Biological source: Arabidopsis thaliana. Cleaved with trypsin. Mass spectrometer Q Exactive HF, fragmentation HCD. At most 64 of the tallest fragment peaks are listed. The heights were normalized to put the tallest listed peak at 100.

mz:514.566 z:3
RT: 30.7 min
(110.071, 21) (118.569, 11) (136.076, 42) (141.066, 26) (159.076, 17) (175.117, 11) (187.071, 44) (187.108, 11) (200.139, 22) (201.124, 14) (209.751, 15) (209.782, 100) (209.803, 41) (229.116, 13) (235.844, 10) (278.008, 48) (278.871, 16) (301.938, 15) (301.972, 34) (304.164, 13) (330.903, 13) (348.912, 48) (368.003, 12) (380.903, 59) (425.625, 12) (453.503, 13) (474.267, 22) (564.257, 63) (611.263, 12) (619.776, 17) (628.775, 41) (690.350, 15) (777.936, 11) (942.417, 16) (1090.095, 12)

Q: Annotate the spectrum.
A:
- y1 +R, 175.117
- y2 +E, 304.164
- y4 +GI, 474.267
- y6 +TN[Deamidated], 690.350
- y8 +DH, 942.417
- y10++ +GQ, 564.257
- y11++ +E, 628.775
- b2 +AD, 187.071
- b12++, 619.776
- b12-NH3++, 611.263
- a2, 159.076
- immonium H, 110.071

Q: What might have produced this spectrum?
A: {"ADVEGQDHTN[Deamidated]GIER": "fairly confident, 95%"}

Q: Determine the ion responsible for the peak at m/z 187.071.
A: The peak at m/z 187.071 comes from b2, that is, the first 2 residues (AD), charge 1+.

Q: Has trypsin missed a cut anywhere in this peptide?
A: None were missed.

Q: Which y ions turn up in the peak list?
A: y1, y2, y4, y6, y8, y10 and y11.